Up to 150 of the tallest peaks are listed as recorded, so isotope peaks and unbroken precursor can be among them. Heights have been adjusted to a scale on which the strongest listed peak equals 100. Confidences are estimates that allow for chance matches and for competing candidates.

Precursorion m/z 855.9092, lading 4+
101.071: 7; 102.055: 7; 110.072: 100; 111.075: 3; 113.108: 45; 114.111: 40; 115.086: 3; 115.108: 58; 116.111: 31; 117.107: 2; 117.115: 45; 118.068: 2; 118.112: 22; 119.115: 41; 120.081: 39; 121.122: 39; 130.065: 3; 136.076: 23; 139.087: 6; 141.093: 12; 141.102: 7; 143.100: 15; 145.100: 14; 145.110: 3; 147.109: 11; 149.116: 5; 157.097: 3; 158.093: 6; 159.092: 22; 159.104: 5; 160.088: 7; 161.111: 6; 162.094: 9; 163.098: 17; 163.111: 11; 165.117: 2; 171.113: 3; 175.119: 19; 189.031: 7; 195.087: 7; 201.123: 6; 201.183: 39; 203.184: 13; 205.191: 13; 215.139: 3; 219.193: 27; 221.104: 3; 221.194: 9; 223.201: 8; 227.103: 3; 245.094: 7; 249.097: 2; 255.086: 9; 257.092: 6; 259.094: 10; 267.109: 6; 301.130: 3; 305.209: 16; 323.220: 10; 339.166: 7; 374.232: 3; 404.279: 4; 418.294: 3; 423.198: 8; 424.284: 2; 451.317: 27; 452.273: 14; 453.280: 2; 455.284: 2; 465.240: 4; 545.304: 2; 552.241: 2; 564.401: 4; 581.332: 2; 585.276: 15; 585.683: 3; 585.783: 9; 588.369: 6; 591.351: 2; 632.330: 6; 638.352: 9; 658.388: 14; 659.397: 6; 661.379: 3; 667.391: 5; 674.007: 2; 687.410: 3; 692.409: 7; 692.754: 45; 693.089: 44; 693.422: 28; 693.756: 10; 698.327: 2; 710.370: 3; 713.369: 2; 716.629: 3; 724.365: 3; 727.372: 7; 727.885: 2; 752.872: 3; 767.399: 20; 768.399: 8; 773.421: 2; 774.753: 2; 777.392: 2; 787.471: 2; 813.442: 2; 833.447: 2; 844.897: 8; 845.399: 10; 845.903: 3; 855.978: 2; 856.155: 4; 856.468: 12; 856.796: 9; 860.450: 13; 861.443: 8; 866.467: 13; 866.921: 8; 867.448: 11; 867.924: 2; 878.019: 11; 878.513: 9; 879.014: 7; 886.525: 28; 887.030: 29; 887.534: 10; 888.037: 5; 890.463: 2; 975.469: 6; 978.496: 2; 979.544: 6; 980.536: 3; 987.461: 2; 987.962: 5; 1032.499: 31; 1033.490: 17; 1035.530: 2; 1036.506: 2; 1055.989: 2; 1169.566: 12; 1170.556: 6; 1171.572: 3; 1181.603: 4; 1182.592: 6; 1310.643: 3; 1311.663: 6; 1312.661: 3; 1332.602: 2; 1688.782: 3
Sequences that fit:
- [iTRAQ8plex]-FWEVISDEHGIDPTGTYHGDSDLQLER - 99%
Modified residues: an iTRAQ 8-plex tag on the N-terminus
Chemical formula: C144[13C]7H222N39[15N]O51
Share of listed intensity explained: 48%
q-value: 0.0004
Fragment assignments: Imm-Q 101.071, Imm-E 102.055, Imm-H 110.072, Imm-H iso1 111.075, tag reporter 113.108, tag reporter 114.111, tag reporter 115.108, tag reporter 116.111, tag reporter 117.107, tag reporter 117.115, tag reporter 118.112, tag reporter 119.115, tag reporter 121.122, Imm-Y 136.076, y1-NH3 158.093, Imm-W 159.092, y1 175.119, whole tag 305.209, int. HGID 423.198, a1 424.284, b1 452.273, b1 iso1 453.280, y4 545.304, y10++ 585.276, y10++ iso1 585.783, b2 638.352, y5 658.388, y5 iso1 659.397, b9++ 724.365, b10++ 752.872, b3 767.399, b3 iso1 768.399, y6 773.421, y15++ 844.897, y15++ iso1 845.399, y15++ iso2 845.903, y7 860.450, b4 866.467, b12++ 866.921, y8 975.469, b5 979.544, y18++ 987.461, y18++ iso1 987.962, y9 1032.499, y19++ 1055.989, y10 1169.566, b7 1181.603, b8 1310.643, y11 1332.602, y15 1688.782

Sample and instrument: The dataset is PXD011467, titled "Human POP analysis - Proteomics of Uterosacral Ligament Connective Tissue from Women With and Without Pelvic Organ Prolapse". The specimen is from Homo sapiens. Experimental condition: material: uterosacral ligament connective tissue. The peptides result from digestion with trypsin. Analysis was carried out on Q Exactive.